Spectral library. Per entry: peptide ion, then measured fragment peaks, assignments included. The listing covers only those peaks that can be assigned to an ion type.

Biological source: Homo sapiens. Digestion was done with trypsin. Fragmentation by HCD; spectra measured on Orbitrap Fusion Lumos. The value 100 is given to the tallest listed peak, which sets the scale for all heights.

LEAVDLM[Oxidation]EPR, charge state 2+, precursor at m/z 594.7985
215.138|42 (a2)
243.133|51 (b2)
272.171|15 (y2)
314.170|33 (b3)
548.250|14 (y4)
585.793|37 (prec-H2O(2+))
661.333|25 (y5)
712.361|16 (y6-CH4SO)
758.356|17 (y6-H2O)
776.360|83 (y6)
811.431|14 (y7-CH4SO)
875.429|35 (y7)
882.468|44 (y8-CH4SO)
946.466|100 (y8)
1075.510|16 (y9)
Probability: 0.99

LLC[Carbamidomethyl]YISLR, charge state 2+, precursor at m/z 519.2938
133.043|8 (immonium C(cam))
175.119|5 (y1)
199.180|29 (a2)
227.175|8 (b2)
375.235|10 (y3)
387.205|4 (b3)
406.210|10 (y6(2+))
488.318|17 (y4)
651.381|36 (y5)
811.410|100 (y6)
Probability: 0.99

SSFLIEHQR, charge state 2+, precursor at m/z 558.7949
110.071|24 (immonium H)
120.081|53 (immonium F)
175.119|27 (y1)
303.178|9 (y2)
304.129|47 (b3-H2O)
322.140|25 (b3)
398.227|20 (y6(2+))
435.224|21 (b4)
440.236|23 (y3)
471.761|25 (y7(2+))
515.276|8 (y8(2+))
569.279|65 (y4)
682.363|100 (y5)
795.447|67 (y6)
942.513|27 (y7)
Probability: 0.99

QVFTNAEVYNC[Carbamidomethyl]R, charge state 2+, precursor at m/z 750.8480
200.139|32 (a2)
210.123|9 (b2-H2O)
228.134|17 (b2)
375.203|6 (b3)
449.192|8 (y3)
612.255|30 (y4)
644.304|12 (b6-NH3)
711.323|30 (y5)
741.843|54 (prec-H2O(2+))
840.366|32 (y6)
911.402|38 (y7)
1025.446|40 (y8)
1126.493|51 (y9)
1273.561|100 (y10)
Probability: 0.99